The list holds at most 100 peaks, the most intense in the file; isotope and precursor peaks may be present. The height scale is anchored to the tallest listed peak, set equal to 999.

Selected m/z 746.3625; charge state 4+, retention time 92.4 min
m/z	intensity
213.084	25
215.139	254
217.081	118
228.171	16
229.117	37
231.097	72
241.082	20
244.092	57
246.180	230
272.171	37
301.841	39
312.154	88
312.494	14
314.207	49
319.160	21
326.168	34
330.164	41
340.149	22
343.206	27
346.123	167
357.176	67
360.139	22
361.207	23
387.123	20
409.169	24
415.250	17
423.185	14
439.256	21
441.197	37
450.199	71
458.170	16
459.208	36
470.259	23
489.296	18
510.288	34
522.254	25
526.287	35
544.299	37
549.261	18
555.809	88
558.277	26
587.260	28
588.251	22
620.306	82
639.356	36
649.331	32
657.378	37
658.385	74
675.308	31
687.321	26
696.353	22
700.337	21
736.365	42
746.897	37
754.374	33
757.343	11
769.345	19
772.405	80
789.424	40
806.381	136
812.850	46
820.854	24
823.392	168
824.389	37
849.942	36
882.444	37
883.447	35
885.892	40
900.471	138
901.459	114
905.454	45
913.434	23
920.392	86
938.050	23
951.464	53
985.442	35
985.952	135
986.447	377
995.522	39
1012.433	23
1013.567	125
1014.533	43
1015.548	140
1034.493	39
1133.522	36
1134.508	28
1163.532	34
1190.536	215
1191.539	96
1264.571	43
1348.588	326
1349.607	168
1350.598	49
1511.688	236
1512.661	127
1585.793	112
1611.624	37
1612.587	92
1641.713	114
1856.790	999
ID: TLVTELDQLISEEYGTGFYSSC(+57.02)KDVK (confidence 99%)
Mods: carbamidomethylation on C22
Chemical formula: C131H204N30O47S
Calculated monoisotopic mass: 2981.4216 Da
Precursor error: -0.2 ppm
Protein match: SSD domain-containing protein (SMACR_00676, A0A8S8ZV52)
Taxon: Sordaria macrospora
Order taken from the database: T1-L2, S11-E12, Y14-T16, V25-K26
Peaks accounted for:
1856.790,y16
986.447,y8
215.139,b2
1511.688,y13
246.180,y2
1190.536,y10
823.392,y7
346.123,internal SEE
900.471,b8
806.381,y7-17
217.081,internal SE
1191.539,y10 M+1
920.392,y16-17(2+)
772.405,b7
231.097,internal TE
357.176,internal LDQ
244.092,internal DQ
314.207,b3
736.365,y6
995.522,b9-18
882.444,b8-18
657.378,b6
824.389,y7 M+1
544.299,b5
1133.522,y9
639.356,b6-18
883.447,b8-18 M+1
526.287,b5-18
985.442,y17(2+)
1163.532,y20(2+)
649.331,y5
587.260,y10-17(2+)
213.084,internal TE-18
820.854,y14(2+)
470.259,internal LDQL
361.207,y3
489.296,y4
415.250,b4
228.171,y2-18
Likely interfering peptide: DLTEEVWAVMDGK, 2+, precursor 746.85. Ions: b2 229.117, y3 319.160, b3 330.164, y4 450.199, b4 459.208, b5 588.251, y6 620.306, b6 687.321, y8 905.454, y9 1034.493

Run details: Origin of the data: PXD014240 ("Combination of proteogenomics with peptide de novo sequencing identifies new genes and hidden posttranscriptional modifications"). This sample is of Sordaria macrospora origin. Sample details: strain: R19027 (wild type); genotype: wild type; genome: PRJNA391581; material: mycelium; time: 7 days; medium: BMM liquid medium; method: trypsin digestion, pH 8. Protein cleavage by trypsin.